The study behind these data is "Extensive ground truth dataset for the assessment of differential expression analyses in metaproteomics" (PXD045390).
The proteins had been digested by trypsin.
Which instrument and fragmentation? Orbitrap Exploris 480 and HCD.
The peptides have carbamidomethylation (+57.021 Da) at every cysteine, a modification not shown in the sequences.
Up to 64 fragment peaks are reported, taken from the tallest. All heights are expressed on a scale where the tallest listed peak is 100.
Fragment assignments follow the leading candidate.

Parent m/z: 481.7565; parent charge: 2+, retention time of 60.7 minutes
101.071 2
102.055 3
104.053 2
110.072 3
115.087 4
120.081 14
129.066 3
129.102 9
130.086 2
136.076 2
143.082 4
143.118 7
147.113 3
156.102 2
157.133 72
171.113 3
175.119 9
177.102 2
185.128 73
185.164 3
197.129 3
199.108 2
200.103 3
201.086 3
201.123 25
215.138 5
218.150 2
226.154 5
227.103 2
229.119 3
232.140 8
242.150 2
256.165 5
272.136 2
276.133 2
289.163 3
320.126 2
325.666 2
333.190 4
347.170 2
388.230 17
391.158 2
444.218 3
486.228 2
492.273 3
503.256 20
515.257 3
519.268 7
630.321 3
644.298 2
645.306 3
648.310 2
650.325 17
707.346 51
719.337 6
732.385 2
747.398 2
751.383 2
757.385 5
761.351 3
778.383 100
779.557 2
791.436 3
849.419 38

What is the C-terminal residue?
The residue is arginine (R).

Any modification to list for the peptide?
Negative.

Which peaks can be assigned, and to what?
- y1, 175.119
- y2, 289.163
- y3, 388.230
- y4, 503.256
- y5, 650.325
- y5^2, 325.666
- y6, 707.346
- y7, 778.383
- y8, 849.419
- b2, 185.128
- b3, 256.165
- y2-NH3, 272.136
- y4-NH3, 486.228
- y7-NH3, 761.351
- a2, 157.133
- internal AG-CO, 101.071
- internal AA-CO, 115.087
- internal AG, 129.066
- internal AA, 143.082
- internal AAG, 200.103
- internal AGF, 276.133
- internal GFD, 320.126
- internal AAGF, 347.170
- internal AGFD, 391.158
- imm(F), 120.081

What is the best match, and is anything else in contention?
LAAGFDVNR (99%)
Apparently also in the isolation window: DIDDPKLEAPDGR (3+), giving b2 229.119, y2 232.140, y4 444.218, y5 515.257, y6 644.298, y7 757.385